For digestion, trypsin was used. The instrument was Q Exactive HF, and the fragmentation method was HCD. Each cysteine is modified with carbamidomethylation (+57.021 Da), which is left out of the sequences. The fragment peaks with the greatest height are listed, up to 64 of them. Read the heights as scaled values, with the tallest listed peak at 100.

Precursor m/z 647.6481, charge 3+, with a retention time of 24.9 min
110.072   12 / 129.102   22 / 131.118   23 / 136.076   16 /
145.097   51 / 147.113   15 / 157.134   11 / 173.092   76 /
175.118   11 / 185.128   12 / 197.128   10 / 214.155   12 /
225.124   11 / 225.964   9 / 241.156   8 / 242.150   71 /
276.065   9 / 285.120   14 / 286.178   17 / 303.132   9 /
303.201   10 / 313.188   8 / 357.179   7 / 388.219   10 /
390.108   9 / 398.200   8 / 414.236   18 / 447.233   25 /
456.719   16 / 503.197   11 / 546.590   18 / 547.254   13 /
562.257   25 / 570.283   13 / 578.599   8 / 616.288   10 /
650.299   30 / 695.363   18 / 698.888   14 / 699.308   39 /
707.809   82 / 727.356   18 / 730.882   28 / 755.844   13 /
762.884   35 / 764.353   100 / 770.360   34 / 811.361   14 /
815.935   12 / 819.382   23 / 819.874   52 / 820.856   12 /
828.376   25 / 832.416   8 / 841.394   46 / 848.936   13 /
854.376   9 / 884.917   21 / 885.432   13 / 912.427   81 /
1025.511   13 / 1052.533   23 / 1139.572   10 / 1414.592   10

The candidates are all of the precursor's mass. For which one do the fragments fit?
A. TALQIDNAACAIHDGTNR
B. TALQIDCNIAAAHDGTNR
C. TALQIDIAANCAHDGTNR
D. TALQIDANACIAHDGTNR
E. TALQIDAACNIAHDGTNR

(B)

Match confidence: 99%
Identified fragments: imm. H 110.072; a(2) 145.097; int(AL-CO) 157.134; b(2) 173.092; y(1) 175.118; int(AL) 185.128; int(LQ-CO) 214.155; int(LQ) 242.150; int(DC) 276.065; b(3) 286.178; int(ALQ) 313.188; int(QID) 357.179; int(DCN) 390.108; b(4) 414.236; y(4) 447.233; y(9) 2+ 456.719; y(5) 562.257; y(11) 2+ 570.283; y(12) 2+ 650.299; y(6) 699.308; y(13) 2+ 707.809; y(14)-NH3 2+ 755.844; y(14) 2+ 764.353; y(7) 770.360; y(15)-H2O 2+ 819.382; y(15)-NH3 2+ 819.874; y(15) 2+ 828.376; y(8) 841.394; y(16) 2+ 884.917; y(9) 912.427; y(10) 1025.511; y(11) 1139.572; y(13) 1414.592